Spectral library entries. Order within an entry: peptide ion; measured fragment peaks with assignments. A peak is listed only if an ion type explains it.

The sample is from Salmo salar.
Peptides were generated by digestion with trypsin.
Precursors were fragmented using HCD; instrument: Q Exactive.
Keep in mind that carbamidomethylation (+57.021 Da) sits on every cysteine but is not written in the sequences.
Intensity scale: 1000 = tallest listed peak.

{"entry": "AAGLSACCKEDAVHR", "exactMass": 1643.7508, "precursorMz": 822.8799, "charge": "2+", "msms": [[110.072, 147, "imm H"], [115.087, 165, "a2"], [133.043, 144, "imm C(cam)"], [143.081, 365, "b2"], [143.118, 225, "internal GL-CO"], [171.113, 85, "internal GL"], [175.119, 1000, "y1"], [200.103, 1000, "b3"], [240.134, 113, "internal KE-H2O"], [258.145, 130, "internal KE"], [285.192, 555, "a4"], [289.132, 86, "internal CK"], [295.151, 87, "y2-NH3"], [312.178, 553, "y2"], [313.186, 199, "b4"], [321.068, 88, "internal CC"], [382.207, 89, "b5-H2O"], [400.219, 107, "b5"], [411.247, 149, "y3"], [482.283, 795, "y4"], [587.758, 210, "y9^2"], [597.310, 347, "y5"], [623.276, 227, "y10^2"], [666.792, 411, "y11^2"], [723.335, 83, "y12^2"], [726.351, 354, "y6"], [751.845, 300, "y13^2"], [787.364, 157, "y14^2"], [813.876, 166, "precursor-H2O^2"], [814.375, 190, "precursor-NH3^2"], [854.448, 255, "y7"], [1014.477, 344, "y8"], [1163.483, 111, "b11"], [1174.509, 367, "y9"], [1245.546, 263, "y10"], [1332.579, 386, "y11"]]}
Certainty: near certain, 99%

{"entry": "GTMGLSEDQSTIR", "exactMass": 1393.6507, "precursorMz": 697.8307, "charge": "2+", "msms": [[104.053, 816, "imm M"], [131.081, 96, "a2"], [159.076, 135, "b2"], [175.118, 230, "y1"], [183.112, 69, "internal LS-H2O"], [189.069, 202, "internal MG"], [201.122, 90, "internal LS"], [272.105, 167, "b3-H2O"], [288.201, 75, "y2"], [302.152, 67, "internal MGL"], [329.127, 119, "b4-H2O"], [347.137, 155, "b4"], [389.248, 79, "y3"], [442.211, 168, "b5-H2O"], [476.281, 150, "y4"], [604.339, 295, "y5"], [719.367, 324, "y6"], [848.407, 319, "y7"], [935.439, 1000, "y8"], [1087.526, 67, "y10-H2O"], [1105.545, 363, "y10"]]}
Certainty: near certain, 99%

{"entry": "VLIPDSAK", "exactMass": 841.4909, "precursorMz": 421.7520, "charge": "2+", "msms": [[101.107, 44, "imm K"], [129.102, 512, "y1-H2O"], [130.086, 249, "y1-NH3"], [147.113, 366, "y1"], [183.149, 44, "internal IP-CO"], [185.165, 1000, "a2"], [201.123, 43, "y2-NH3"], [211.144, 116, "internal IP"], [213.087, 84, "internal PD"], [213.160, 631, "b2"], [218.149, 59, "y2"], [259.134, 56, "y5^2"], [300.119, 103, "internal PDS"], [305.181, 269, "y3"], [371.157, 99, "internal PDSA"], [499.249, 54, "y5-H2O"], [517.261, 757, "y5"], [630.345, 367, "y6"]]}
Certainty: near certain, 99%